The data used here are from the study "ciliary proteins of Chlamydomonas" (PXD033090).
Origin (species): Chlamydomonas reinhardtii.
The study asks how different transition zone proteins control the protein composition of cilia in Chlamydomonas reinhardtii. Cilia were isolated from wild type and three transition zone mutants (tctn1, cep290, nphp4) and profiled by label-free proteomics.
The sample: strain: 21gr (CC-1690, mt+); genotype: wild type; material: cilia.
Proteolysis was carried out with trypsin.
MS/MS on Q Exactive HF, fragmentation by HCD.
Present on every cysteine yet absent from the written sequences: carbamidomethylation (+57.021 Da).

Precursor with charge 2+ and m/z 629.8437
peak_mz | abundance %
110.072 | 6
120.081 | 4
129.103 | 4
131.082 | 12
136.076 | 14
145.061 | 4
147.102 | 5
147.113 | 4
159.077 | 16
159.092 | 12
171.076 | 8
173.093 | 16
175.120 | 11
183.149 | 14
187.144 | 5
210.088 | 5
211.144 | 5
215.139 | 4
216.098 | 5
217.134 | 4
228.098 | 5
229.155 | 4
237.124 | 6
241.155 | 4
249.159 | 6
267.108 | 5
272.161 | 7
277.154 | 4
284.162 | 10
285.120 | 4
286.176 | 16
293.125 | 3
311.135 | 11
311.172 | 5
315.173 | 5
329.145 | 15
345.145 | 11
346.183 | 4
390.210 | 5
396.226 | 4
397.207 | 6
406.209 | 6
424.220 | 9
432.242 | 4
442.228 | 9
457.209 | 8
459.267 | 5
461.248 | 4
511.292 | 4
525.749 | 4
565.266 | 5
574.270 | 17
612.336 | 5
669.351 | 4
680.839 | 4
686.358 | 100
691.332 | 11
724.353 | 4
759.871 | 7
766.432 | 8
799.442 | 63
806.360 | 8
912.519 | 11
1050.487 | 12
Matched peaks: a2 131.082, int(SG) 145.061, b2 159.077, y1 175.120, int(TL-CO) 187.144, int(TL) 215.139, int(ASG) 216.098, b3-H2O 228.098, int(PAAA) 311.172, y7^2 315.173, b4-H2O 329.145, y4 390.210, b5-H2O 442.228, y5 461.248, b7-H2O 612.336, y8 686.358, y9 799.442, y10 912.519
First choice: GTSTLLGPAAASGR
Conf.: 99%
Other possibilities: none found
Formula: C52H91N17O19; Matched intensity: 46%; Backbone bonds with an ion: 8 of 13; Protein match: Deleted in lung and esophageal cancer protein 1 Ig-like domain-containing protein (CHLRE_06g296850v5, A0A2K3DQM4); Taxon: Chlamydomonas reinhardtii